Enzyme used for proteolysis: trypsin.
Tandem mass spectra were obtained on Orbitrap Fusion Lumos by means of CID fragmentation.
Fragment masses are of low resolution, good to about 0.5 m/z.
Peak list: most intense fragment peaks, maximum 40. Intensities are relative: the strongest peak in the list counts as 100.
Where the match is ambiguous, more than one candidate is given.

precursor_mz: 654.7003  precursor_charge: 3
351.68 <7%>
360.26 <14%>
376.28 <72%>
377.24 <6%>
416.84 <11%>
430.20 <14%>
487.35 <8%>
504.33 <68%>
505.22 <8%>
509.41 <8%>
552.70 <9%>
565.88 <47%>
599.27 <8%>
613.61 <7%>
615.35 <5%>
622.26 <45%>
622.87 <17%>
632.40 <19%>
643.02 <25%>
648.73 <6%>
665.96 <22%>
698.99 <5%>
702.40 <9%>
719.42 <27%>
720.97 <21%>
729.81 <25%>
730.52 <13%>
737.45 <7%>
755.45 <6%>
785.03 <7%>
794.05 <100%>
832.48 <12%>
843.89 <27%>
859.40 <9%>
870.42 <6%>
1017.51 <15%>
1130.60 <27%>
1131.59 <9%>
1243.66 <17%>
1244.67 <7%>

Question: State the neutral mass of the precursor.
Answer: Multiplying (m/z − 1.00728) by 3 gives a neutral mass of 1961.079 Da.

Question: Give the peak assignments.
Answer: 360.26 (y4^2); 376.28 (y1); 377.24 (y1+i); 416.84 (y5^2); 487.35 (y2-NH3); 504.33 (y2); 505.22 (y2+i); 509.41 (b8^2); 565.88 (b9^2); 615.35 (y3-NH3); 622.26 (b10^2); 632.40 (y3); 648.73 (precursor-H2O^3); 665.96 (b11^2); 702.40 (y4-NH3); 719.42 (y4); 720.97 (b12-H2O^2); 729.81 (b12^2); 737.45 (b6-H2O); 755.45 (b6); 785.03 (b13-H2O^2); 794.05 (b13^2); 832.48 (y5); 870.42 (b7); 1017.51 (b8); 1130.60 (b9); 1131.59 (b9+i); 1243.66 (b10); 1244.67 (b10+i)

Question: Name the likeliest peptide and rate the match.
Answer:
1) RLDQELDFILSQQK(tmt) [almost certain, 99%]

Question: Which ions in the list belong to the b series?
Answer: b6, b7, b8, b9, b10, b11, b12 and b13.